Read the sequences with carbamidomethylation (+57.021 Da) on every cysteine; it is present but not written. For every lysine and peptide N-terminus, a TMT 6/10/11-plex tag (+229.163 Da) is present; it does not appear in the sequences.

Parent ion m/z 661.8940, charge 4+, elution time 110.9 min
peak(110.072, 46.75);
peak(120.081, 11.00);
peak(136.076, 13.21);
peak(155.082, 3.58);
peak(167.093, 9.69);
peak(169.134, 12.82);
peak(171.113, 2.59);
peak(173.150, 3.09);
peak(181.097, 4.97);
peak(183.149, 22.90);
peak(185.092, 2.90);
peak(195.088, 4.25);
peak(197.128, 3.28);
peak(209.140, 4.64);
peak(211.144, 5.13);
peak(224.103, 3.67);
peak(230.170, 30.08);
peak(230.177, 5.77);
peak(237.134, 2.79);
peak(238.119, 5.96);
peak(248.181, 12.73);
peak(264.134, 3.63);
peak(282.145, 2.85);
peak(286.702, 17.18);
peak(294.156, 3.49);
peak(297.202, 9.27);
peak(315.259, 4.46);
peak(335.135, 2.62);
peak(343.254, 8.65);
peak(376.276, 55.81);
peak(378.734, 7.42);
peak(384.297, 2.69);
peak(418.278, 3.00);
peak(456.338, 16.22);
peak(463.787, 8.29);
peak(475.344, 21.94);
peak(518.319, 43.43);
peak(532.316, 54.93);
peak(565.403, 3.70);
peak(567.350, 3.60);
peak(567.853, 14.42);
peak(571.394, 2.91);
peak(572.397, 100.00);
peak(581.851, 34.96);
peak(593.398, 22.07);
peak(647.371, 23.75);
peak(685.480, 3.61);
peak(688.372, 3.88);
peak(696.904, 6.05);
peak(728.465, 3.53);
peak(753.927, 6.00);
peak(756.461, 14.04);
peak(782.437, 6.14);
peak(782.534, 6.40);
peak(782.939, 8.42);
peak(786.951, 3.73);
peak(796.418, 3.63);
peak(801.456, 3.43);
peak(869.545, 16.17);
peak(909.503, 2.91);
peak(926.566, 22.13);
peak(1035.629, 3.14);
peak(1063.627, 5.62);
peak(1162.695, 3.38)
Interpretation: LLHYLGHVMVNGPTTPIPVK
Reliability: 99%
Explained intensity: 82%; Bonds covered: 17 of 19; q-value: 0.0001; Protein match: Pyruvate carboxylase, mitochondrial (PC, P11498); Residues: 500-519; Order not shown by the fragments: P13-T15
Fragment matches: 110.072: imm(H); 136.076: imm(Y); 155.082: int(GP); 167.093: int(GH-CO); 169.134: int(PV-CO); 171.113: int(LG); 183.149: int(PI-CO); 195.088: int(GH); 197.128: int(PV); 209.140: int(HV-CO); 211.144: int(PI); 230.170: whole tag; 237.134: int(HV); 286.702: y3++; 294.156: int(GHV); 297.202: b3++; 315.259: a1; 343.254: b1; 376.276: y1; 378.734: b4++; 456.338: b2; 463.787: b6++; 475.344: y2; 532.316: b7++; 565.403: a3; 572.397: y3; 581.851: b8++; 593.398: b3; 647.371: b9++; 685.480: y4; 696.904: b10++; 728.465: a4; 753.927: b11++; 756.461: b4; 782.437: b12++; 782.534: y5; 782.939: b12++ iso1; 869.545: b5; 926.566: b6; 1035.629: a7; 1063.627: b7; 1162.695: b8

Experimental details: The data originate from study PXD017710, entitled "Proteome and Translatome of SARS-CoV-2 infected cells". In terms of species, the sample is from Homo sapiens. Protease for the digest: trypsin. Fragmentation was carried out by HCD, with Q Exactive HF as the instrument.